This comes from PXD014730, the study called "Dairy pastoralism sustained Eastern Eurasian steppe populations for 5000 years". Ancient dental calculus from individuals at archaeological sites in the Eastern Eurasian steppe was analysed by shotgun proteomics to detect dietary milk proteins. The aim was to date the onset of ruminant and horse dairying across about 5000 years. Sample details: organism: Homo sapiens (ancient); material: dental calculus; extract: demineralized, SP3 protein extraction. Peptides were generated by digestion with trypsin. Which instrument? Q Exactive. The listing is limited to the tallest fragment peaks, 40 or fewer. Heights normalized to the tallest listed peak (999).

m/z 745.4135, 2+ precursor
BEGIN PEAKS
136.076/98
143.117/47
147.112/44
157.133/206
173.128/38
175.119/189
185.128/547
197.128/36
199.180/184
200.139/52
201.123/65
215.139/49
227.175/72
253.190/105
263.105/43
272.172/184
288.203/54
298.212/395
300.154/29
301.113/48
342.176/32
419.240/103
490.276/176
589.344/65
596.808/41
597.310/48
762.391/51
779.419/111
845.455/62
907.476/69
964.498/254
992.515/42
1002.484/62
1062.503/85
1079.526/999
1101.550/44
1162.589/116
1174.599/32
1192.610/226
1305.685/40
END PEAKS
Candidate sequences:
* LALIDGQW(kyn)VAFPR [90%]
Molecular formula: C70H108N18O18 | Calculated mass: 1488.8089 Da | Cleavages seen: 11 of 12 | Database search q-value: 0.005 | Order not fixed by the main ion series: L1-A2
Fragment ions: {"y1": 175.119, "y2": 272.172, "y3": 419.240, "y4": 490.276, "y5": 589.344, "y6": 779.419, "y7": 907.476, "y8": 964.498, "y9": 1079.526, "y10": 1192.610, "y10²⁺": 596.808, "y11": 1305.685, "b2": 185.128, "b3": 298.212, "y6-NH3": 762.391, "y9-NH3": 1062.503, "y10-H2O": 1174.599, "a2": 157.133, "int. LI-CO": 199.180, "int. LI": 227.175, "int. DGQ": 301.113, "y10²⁺ 13C": 597.310}